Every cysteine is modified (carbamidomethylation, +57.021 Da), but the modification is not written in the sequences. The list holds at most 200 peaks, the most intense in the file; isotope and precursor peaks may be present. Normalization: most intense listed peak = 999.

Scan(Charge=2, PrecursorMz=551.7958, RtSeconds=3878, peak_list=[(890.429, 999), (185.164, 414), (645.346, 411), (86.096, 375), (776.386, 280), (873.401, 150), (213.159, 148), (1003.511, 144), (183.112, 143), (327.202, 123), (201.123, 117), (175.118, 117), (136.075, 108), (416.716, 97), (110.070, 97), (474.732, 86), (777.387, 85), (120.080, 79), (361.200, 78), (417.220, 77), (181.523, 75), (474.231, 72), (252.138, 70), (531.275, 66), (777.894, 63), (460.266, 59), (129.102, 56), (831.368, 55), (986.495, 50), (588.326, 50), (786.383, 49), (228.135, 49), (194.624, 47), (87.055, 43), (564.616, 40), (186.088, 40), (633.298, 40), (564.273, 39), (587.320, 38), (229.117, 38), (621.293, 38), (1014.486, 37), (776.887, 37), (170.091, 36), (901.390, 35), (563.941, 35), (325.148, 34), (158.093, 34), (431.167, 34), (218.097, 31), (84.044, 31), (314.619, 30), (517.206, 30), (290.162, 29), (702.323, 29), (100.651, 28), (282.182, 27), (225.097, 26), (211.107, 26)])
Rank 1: VLNMGQVWR
Estimated confidence: secure
Modified residues: none | Elemental formula: C49H79N15O12S | Backbone bonds with an ion: 8 of 8 | Protein: Transmembrane protein (TGME49_305270, S8GG18) | Protein's organism: Toxoplasma gondii | Measured neutral mass: 1101.577 Da | Order not shown by the fragments: none
Annotation: y7 = 890.429, a2 = 185.164, y5 = 645.346, immonium L/I = 86.096, y6 = 776.386, y7-NH3 = 873.401, b2 = 213.159, y8 = 1003.511, b3 = 327.202, y1 = 175.118, y6 isotope = 777.387, y2 = 361.200, y3 = 460.266, y8-NH3 = 986.495, y4 = 588.326, internal LN = 228.135, immonium N = 87.055, internal GQ = 186.088, y1-NH3 = 158.093, internal NMGQ = 431.167, immonium Q-NH3 = 84.044

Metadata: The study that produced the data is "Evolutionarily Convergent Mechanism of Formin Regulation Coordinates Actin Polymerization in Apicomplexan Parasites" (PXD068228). Species sampled: Toxoplasma gondii ME49. Conditions of this sample: strain: ME49; extract: in-gel tryptic digest. Peptides were generated by digestion with trypsin. Note that the instrument was Orbitrap Eclipse.